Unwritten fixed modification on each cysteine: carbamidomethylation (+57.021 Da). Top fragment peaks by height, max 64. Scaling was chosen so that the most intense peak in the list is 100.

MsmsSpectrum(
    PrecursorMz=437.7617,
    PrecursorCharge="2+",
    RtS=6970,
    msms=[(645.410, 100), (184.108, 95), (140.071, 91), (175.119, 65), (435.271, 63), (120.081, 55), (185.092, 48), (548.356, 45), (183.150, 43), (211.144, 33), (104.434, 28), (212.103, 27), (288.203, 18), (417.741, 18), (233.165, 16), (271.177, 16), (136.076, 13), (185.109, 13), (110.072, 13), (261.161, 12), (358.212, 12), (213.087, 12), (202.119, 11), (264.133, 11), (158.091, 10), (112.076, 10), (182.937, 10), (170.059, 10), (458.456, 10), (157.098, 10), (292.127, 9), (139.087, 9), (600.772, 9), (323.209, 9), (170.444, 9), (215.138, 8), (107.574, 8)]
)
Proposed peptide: QTPLFLR, confident, 99%
Modified residues: none; Monoisotopic mass: 873.5072 Da; Precursor error: +1.8 ppm; Bond coverage: 5 of 6; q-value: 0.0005; Source protein: Catalase (katA, P0A324); Species: Bordetella bronchiseptica; Neutral mass: 873.509 Da; Order not shown by the fragments: Q1-T2
Explained peaks: 120.08 is Imm-F, 158.09 is y(1)-NH3, 175.12 is y(1), 183.15 is int(PL-CO), 202.12 is a(2), 211.14 is int(PL), 212.10 is b(2)-H2O, 213.09 is b(2)-NH3, 233.17 is int(LF-CO), 261.16 is int(LF), 271.18 is y(2)-NH3, 288.20 is y(2), 323.21 is y(5)++, 358.21 is int(PLF), 435.27 is y(3), 548.36 is y(4), 645.41 is y(5)

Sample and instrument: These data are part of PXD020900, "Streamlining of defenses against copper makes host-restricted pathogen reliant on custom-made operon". Taxonomy: Bordetella bronchiseptica. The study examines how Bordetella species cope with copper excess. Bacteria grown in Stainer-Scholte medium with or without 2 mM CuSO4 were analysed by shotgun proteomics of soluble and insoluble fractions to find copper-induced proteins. The sample: material: cells; medium: Stainer-Scholte medium. enzyme=trypsin. Acquired on Q Exactive.